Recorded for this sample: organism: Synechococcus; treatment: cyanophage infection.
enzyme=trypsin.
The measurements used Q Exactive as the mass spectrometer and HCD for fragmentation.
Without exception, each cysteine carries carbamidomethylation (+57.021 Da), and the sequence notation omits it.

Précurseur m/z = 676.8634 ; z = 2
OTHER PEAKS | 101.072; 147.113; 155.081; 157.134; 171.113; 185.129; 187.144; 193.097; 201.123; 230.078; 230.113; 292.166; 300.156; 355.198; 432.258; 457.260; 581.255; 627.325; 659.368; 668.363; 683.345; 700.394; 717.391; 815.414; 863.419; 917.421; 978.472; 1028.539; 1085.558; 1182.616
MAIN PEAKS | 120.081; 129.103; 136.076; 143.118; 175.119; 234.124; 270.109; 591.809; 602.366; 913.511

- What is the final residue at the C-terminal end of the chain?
  Arginine, symbol R.

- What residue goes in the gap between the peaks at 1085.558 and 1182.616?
  Measured gap 97.058 versus residue mass 97.053: a match to proline (P).

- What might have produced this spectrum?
  VAPGDPVDAVLGSR
Match confidence: 0.99

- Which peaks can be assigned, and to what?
  175.119 [y1] | 432.258 [y4] | 602.366 [y6] | 717.391 [y7] | 913.511 [y9] | 457.260 [y9^2] | 1028.539 [y10] | 1085.558 [y11] | 1182.616 [y12] | 591.809 [y12^2] | 627.325 [y13^2] | 171.113 [b2] | 143.118 [a2] | 155.081 [internal PG] | 270.109 [internal PGD] | 581.255 [internal PGDPVD]

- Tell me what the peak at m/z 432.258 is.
  Assignment for m/z 432.258: y4, i.e. the last 4 residues (LGSR), charge 1+.